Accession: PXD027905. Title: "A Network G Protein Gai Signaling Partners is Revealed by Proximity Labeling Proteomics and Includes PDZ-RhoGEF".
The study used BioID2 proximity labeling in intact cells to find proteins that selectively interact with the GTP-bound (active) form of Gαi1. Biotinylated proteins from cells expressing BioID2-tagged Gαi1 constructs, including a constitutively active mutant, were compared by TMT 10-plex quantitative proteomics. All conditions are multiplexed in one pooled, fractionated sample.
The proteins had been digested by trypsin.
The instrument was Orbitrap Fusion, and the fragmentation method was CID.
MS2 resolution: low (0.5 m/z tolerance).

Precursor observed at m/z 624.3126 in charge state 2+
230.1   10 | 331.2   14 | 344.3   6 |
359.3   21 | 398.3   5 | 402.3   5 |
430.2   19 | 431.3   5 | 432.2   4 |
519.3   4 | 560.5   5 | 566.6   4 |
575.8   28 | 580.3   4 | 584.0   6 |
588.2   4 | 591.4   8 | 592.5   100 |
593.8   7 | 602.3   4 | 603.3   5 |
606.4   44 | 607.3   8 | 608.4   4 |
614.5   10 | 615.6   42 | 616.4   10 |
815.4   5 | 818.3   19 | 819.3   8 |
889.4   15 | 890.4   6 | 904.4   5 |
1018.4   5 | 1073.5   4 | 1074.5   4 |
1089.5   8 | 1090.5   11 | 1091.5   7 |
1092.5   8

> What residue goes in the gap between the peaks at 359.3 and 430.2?
Observed difference: 70.9. Matching residue: alanine (A). Residue mass: 71.0.

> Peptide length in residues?
Residues: 10.

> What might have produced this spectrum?
- (+229.16)-EAPSSNSGNR: 0.99

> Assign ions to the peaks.
331.2 a1, 359.3 b1, 402.3 a2, 430.2 b2, 431.3 b2 M+1, 615.6 p-H2O²⁺, 815.4 b6, 818.3 y8, 819.3 y8 M+1, 889.4 y9, 890.4 y9 M+1, 1073.5 b9, 1074.5 b9 M+1

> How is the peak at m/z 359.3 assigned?
It is b1 at m/z 359.3: the first residue (E), charge 1+.

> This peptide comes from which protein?
Zinc finger and BTB domain-containing protein 25 (ZBTB25, P24278), residues 149 to 158.